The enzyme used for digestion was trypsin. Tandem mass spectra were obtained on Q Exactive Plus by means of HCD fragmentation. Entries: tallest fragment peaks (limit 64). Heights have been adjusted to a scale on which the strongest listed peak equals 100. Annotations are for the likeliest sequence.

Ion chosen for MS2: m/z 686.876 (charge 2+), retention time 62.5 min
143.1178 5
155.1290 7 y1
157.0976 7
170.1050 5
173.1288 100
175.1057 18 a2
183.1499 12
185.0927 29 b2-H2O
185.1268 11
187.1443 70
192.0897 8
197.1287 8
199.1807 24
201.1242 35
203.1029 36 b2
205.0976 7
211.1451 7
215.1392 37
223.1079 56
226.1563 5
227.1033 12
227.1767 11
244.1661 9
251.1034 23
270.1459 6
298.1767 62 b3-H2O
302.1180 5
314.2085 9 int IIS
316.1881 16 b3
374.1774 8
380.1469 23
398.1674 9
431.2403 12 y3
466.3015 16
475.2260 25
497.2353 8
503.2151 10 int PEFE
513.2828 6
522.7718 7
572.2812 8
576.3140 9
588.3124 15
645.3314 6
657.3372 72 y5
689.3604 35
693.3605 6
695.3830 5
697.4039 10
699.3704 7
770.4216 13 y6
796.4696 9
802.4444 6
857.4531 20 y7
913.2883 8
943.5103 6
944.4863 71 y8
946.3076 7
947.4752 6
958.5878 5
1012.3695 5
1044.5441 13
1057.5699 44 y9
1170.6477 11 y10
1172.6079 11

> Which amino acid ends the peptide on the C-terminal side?
K, lysine.

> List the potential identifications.
TTIISSLPEFEK[+8.0142]
Match probability: 0.99

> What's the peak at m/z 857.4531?
Assignment for m/z 857.4531: y7, i.e. the last 7 residues (SLPEFEK), charge 1+.

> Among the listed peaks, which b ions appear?
b2 and b3.

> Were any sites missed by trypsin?
No, none.